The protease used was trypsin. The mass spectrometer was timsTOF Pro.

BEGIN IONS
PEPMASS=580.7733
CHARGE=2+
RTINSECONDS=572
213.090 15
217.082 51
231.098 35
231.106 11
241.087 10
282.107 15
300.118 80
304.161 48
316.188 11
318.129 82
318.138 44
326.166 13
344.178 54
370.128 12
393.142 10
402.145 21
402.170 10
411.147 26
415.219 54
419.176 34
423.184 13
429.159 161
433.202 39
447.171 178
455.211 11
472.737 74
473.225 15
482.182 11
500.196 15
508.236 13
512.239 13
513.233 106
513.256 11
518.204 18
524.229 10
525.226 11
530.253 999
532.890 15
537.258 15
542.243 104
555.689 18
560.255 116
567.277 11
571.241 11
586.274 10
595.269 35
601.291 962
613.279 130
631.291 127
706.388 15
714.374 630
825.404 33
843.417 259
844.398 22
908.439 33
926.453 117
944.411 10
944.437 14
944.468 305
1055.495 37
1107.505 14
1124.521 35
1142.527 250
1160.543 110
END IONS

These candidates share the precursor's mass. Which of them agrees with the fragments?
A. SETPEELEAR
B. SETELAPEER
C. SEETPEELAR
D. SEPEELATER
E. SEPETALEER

Select B (SETELAPEER). In terms of matched b and y ions, the counts are 6 for A, 14 for B, 6 for C, 5 for D and 6 for E.

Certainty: very high
Fragment ions: 304.161 = y2 +ER | 433.202 = y3 +E | 530.253 = y4 +P | 601.291 = y5 +A | 714.374 = y6 +L | 843.417 = y7 +E | 944.468 = y8 +T | 472.737 = y8^2 | 537.258 = y9^2 +E | 217.082 = b2 +SE | 318.129 = b3 +T | 447.171 = b4 +E | 560.255 = b5 +L | 631.291 = b6 +A | 512.239 = y4-H2O | 513.233 = y4-NH3 | 825.404 = y7-H2O | 926.453 = y8-H2O | 1055.495 = y9-H2O | 300.118 = b3-H2O | 429.159 = b4-H2O | 542.243 = b5-H2O | 613.279 = b6-H2O | 419.176 = a4 | 1160.543 = p | 231.098 = int ET | 344.178 = int TEL | 415.219 = int TELA | 473.225 = int ETEL